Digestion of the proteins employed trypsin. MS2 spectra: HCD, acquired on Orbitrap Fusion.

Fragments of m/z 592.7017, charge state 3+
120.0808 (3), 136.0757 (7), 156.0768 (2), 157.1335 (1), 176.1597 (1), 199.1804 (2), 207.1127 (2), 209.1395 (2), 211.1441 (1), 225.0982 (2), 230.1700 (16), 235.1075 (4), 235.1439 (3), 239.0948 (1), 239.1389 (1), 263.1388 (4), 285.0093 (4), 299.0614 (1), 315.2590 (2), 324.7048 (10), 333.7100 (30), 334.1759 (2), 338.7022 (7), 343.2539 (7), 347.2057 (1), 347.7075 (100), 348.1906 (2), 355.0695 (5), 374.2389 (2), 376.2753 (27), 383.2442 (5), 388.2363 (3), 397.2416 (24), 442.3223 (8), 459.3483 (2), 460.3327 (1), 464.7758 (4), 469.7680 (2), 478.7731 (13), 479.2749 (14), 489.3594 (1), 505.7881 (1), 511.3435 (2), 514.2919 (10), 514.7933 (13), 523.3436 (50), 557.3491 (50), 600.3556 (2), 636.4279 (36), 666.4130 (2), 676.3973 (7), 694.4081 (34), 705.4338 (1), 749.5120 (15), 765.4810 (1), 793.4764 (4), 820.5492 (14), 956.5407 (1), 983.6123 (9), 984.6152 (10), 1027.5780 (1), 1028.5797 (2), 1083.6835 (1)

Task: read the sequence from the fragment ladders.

The precursor is at m/z 592.7017, its charge is 3+, and its neutral mass is 1775.083 Da.

y series (read from the C-terminus; start 19.018, water plus a proton):
y1 376.2753: +357.2575 = K(+229.16)
y2 523.3436: +147.0683 = F
y3 636.4279: +113.0843 = L/I
y4 749.5120: +113.0841 = L/I
y5 820.5492: +71.0372 = A
y6 983.6123: +163.0631 = Y
Interval from the last y ion to the full peptide (MH+): 792.48 = a gap (residues unknown)

In the b series, reading runs from the N-terminus and begins at a proton (1.007):
b1 343.2539: +342.2466 = L/I with the terminal +229.16
b2 442.3223: +99.0684 = V
b3 557.3491: +115.0268 = D
b4 694.4081: +137.0590 = H
b5 793.4764: +99.0683 = V
b6 956.5407: +163.0643 = Y
b7 1027.5780: +71.0373 = A

Peptide: (tmt)-LVDHVYAIIFK(tmt) | calculated mass: 1775.075 Da. The mass differences alone cannot distinguish L from I.

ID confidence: 0.99
Assignments:
  120.0808 imm F
  136.0757 imm Y
  207.1127 int. YA-CO
  230.1700 tag ion
  235.1075 int. YA
  235.1439 int. VY-CO
  263.1388 int. VY
  315.2590 a_1
  334.1759 int. VYA
  338.7022 b_4-H2O++
  343.2539 b_1
  347.7075 b_4++
  348.1906 int. YAI
  376.2753 y_1
  388.2363 b_5-H2O++
  397.2416 b_5++
  442.3223 b_2
  469.7680 b_6-H2O++
  478.7731 b_6++
  479.2749 b_6++ isotope
  514.2919 b_7++
  514.7933 b_7++ isotope
  523.3436 y_2
  557.3491 b_3
  636.4279 y_3
  666.4130 a_4
  676.3973 b_4-H2O
  694.4081 b_4
  749.5120 y_4
  765.4810 a_5
  793.4764 b_5
  820.5492 y_5
  956.5407 b_6
  983.6123 y_6
  984.6152 y_6 isotope
  1027.5780 b_7
  1028.5797 b_7 isotope